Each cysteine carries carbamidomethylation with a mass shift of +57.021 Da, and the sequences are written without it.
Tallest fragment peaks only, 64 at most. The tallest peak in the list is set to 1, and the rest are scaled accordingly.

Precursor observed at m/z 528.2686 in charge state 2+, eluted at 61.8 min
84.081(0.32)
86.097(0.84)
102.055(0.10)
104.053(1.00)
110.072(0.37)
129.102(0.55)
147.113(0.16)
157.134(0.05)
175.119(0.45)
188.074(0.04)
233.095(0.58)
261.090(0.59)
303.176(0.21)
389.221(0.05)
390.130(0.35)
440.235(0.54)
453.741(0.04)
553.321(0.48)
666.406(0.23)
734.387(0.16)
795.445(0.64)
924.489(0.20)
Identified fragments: 175.12 = y1, 303.18 = y2, 440.24 = y3, 553.32 = y4, 666.41 = y5, 795.45 = y6, 924.49 = y7, 261.09 = b2, 390.13 = b3, 389.22 = y6-H2O++, 453.74 = y7-H2O++, 233.10 = a2, 86.10 = L/I immonium, 102.06 = E immonium, 104.05 = M immonium, 110.07 = H immonium
Rank 1: MEELLHQR
Estimated probability: 0.99
Alternatives: none
Chemical formula: C44H74N14O14S | Monoisotopic mass: 1054.5230 Da | Mass error: -0.3 ppm | Explained intensity: 84% | Bonds covered: 7 of 7 | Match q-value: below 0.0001 | Species: Pseudomonas putida | Precursor neutral mass: 1054.523 Da | Residues whose order the peaks leave open: none

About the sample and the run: organism=Pseudomonas putida KT2440. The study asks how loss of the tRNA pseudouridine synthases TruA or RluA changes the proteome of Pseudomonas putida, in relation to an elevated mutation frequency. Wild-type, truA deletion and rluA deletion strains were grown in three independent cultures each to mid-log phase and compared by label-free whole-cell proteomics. Experimental condition: strain: PaW85 (KT2440 isogenic); material: whole cells; genotype: wild type; medium: M9 glucose + casamino acids; time: mid-log phase. The peptides result from digestion with trypsin. The mass spectrometer used for acquisition was LTQ Orbitrap XL.